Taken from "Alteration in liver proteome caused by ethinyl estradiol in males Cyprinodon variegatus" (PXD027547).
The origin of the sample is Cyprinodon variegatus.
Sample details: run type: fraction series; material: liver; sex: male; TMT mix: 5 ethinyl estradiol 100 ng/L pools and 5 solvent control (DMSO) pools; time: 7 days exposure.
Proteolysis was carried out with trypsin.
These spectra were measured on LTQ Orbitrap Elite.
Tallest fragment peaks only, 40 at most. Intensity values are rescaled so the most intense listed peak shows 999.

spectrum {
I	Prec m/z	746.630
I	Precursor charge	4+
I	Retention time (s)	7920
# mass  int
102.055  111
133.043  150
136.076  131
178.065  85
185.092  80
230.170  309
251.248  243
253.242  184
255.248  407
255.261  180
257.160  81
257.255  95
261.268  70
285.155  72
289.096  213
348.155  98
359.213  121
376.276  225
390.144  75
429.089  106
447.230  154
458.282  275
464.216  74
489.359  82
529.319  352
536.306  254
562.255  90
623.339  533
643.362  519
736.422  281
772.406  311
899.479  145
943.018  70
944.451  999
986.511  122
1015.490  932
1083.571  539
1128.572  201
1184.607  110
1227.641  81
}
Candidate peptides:
- [TMT6plex]-EVANEGDALVAGGVC[Carbamidomethyl]QTPSYLSC[Carbamidomethyl]K[TMT6plex] (confidence 99%)
Molecular formula: C121[13C]8H209N31[15N]2O43S2
Calculated mass: 2982.4833 Da
Matched intensity: 78%
Backbone bonds with an ion: 16 of 23
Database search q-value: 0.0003
Precursor neutral mass: 2982.491 Da
Marked peaks: immonium E at 102.055, immonium C(cam) at 133.043, immonium Y at 136.076, int. PS at 185.092, tag ion at 230.170, int. VAN at 285.155, int. C[Carbamidomethyl]Q at 289.096, int. PSY at 348.155, b1 at 359.213, y1 at 376.276, int. C[Carbamidomethyl]QT at 390.144, b2 at 458.282, b3 at 529.319, y2 at 536.306, y3 at 623.339, b4 at 643.362, y4 at 736.422, b5 at 772.406, y5 at 899.479, b7 at 944.451, y6 at 986.511, b8 at 1015.490, y7 at 1083.571, b9 at 1128.572, b10 at 1227.641